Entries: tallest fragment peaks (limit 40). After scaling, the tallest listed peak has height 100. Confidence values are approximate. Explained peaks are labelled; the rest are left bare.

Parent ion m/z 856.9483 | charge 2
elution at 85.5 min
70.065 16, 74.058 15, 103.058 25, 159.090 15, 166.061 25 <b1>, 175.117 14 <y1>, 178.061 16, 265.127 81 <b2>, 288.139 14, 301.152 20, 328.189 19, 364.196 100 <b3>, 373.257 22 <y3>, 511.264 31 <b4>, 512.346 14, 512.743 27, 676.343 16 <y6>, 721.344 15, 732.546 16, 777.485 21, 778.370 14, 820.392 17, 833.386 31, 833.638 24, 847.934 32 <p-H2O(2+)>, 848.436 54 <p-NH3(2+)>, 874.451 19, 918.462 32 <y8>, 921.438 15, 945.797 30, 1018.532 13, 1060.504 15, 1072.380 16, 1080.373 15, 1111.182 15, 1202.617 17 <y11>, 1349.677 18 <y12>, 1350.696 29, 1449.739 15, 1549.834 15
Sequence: [+27.9949]-HVVFGQVLEGMDVVR
Certainty: probable, 90%
Share of listed intensity explained: 46%; Bonds covered: 8 of 14; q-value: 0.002; From protein: Peptidyl-prolyl cis-trans isomerase (L484_017475, W9QW97); Position in protein: 219-233; Measured neutral mass: 1711.882 Da; Order not shown by the fragments: G5-V7, L8-E9, G10-D12

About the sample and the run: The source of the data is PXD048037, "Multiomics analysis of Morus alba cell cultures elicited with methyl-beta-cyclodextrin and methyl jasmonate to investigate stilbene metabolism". The sample analysed here came from Morus alba. Proteolysis: trypsin. Precursors were fragmented using CID; instrument: 6550 iFunnel Q-TOF LC/MS.